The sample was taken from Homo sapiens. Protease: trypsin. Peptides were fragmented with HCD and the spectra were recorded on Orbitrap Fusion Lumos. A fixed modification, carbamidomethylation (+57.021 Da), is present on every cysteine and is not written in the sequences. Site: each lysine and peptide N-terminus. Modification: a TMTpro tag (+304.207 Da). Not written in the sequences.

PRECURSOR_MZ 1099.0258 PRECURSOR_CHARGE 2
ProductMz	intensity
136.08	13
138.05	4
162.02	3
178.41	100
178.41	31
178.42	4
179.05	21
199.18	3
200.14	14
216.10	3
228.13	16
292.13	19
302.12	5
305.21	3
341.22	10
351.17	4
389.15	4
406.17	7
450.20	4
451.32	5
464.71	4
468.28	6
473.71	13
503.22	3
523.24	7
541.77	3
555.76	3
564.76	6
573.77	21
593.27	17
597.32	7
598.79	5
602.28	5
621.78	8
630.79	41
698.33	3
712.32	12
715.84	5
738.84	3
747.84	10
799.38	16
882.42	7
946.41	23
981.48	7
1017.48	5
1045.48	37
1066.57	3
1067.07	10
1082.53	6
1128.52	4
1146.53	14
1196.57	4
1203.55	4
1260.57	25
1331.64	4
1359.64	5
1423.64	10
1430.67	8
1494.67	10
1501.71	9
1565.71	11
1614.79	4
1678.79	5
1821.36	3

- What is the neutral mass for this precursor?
  2196.037 Da, where the mass equals 2 times (m/z − 1.00728).

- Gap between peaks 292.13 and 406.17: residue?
  The match is asparagine (N): gap 114.04, residue mass 114.04.

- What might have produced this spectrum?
  YESDM[Oxidation]VTGGYAALINLC [high, 99%]

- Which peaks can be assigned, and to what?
  136.08  immonium Y
179.05  y1+
216.10  internal TGG
292.13  y2+
305.21  intact tag
341.22  internal LIN
389.15  y3-NH3+
406.17  y3+
468.28  b1+
597.32  b2+
799.38  b4+
882.42  b5-CH4SO+
946.41  b5+
981.48  b6-CH4SO+
1017.48  a6+
1045.48  b6+
1082.53  b7-CH4SO+
1128.52  b7-H2O+
1146.53  b7+
1196.57  b9-CH4SO+
1203.55  b8+
1260.57  b9+
1359.64  b10-CH4SO+
1423.64  b10+
1430.67  b11-CH4SO+
1494.67  b11+
1501.71  b12-CH4SO+
1565.71  b12+
1614.79  b13-CH4SO+
1678.79  b13+